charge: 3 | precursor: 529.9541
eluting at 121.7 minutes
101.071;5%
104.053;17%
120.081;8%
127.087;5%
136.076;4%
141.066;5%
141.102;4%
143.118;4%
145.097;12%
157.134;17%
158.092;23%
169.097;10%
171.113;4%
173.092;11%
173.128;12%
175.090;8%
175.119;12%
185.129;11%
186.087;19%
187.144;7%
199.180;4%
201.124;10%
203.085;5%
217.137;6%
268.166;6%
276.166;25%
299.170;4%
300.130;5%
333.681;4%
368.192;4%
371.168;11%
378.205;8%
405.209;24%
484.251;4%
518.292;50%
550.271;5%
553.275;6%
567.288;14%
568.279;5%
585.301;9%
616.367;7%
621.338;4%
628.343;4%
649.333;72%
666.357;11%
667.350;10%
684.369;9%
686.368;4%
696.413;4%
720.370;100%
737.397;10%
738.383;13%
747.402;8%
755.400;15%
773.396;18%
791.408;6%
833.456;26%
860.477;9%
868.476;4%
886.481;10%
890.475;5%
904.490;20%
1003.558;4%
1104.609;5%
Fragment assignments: 175.119 = y1, 276.166 = y2, 405.209 = y3, 518.292 = y4, 649.333 = y5, 720.370 = y6, 833.456 = y7, 904.490 = y8, 1003.558 = y9, 1104.609 = y10, 186.087 = b2, 300.130 = b3, 371.168 = b4, 484.251 = b5, 585.301 = b6, 684.369 = b7, 755.400 = b8, 886.481 = y8-H2O, 567.288 = b6-H2O, 666.357 = b7-H2O, 738.383 = b8-NH3, 158.092 = a2, 143.118 = internal VA-CO, 157.134 = internal AL-CO, 171.113 = internal VA, 173.128 = internal TV-CO, 175.090 = internal AM-CO, 185.129 = internal AL, 201.124 = internal TV, 203.085 = internal AM, 299.170 = internal NAL, 104.053 = immonium M
Assignment: NANALTVAIAMIETR 0.99
Molecular formula: C67H118N20O22S
Calculated monoisotopic mass: 1586.8450 Da
Bonds covered: 13 of 14
Residues the ladder does not order: N1-A2

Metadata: Proteins were subjected to digestion with trypsin. Spectra were acquired by HCD fragmentation; the instrument was Orbitrap Exploris 480.